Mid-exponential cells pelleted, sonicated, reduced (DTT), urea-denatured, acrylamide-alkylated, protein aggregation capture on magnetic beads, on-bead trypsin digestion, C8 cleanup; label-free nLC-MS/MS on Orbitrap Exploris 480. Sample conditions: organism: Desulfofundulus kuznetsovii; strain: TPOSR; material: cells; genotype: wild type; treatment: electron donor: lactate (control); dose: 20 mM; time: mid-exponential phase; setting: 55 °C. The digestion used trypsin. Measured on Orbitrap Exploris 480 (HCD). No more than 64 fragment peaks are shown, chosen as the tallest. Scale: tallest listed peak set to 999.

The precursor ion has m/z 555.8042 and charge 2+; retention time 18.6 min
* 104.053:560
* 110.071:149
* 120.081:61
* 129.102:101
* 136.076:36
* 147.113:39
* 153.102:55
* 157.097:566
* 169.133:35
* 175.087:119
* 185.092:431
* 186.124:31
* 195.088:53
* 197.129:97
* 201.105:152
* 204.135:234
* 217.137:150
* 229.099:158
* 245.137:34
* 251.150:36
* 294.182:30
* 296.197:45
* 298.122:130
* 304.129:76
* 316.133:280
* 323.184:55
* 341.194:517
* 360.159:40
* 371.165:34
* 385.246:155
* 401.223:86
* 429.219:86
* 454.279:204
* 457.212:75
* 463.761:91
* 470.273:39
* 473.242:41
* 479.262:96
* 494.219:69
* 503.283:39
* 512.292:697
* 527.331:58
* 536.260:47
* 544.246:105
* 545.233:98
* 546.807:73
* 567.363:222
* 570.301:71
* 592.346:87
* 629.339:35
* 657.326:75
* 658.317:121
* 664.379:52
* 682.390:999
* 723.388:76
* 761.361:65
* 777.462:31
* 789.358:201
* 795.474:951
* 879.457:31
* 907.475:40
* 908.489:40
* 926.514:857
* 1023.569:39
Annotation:
147.113: y1
204.135: y2
341.194: y3
454.279: y4
567.363: y5
682.390: y6
795.474: y7
926.514: y8
463.761: y8²⁺
1023.569: y9
512.292: y9²⁺
185.092: b2
316.133: b3
429.219: b4
544.246: b5
657.326: b6
907.475: b8
129.102: y1-H2O
186.124: y2-H2O
323.184: y3-H2O
664.379: y6-H2O
777.462: y7-H2O
503.283: y9-H2O²⁺
298.122: b3-H2O
157.097: a2
401.223: a4
195.088: internal HG
201.105: internal PM-CO
229.099: internal PM
251.150: internal IH
360.159: internal MID
457.212: internal PMID
473.242: internal MIDI
479.262: internal DIIH
570.301: internal PMIDI
104.053: imm. M
110.071: imm. H
Putative peptide: SPMIDIIHGK, very high, 99%
Modified residues: none | Chemical formula: C49H83N13O14S | Calculated monoisotopic mass: 1109.5903 Da | Mass error: +3.2 ppm | Bonds covered: 9 of 9 | From protein: Succinate dehydrogenase / fumarate reductase flavoprotein subunit (SAMN02745218_02776, A0A1M5DB92) | Cleavage: one end was not made by the enzyme | Residues the ladder does not order: none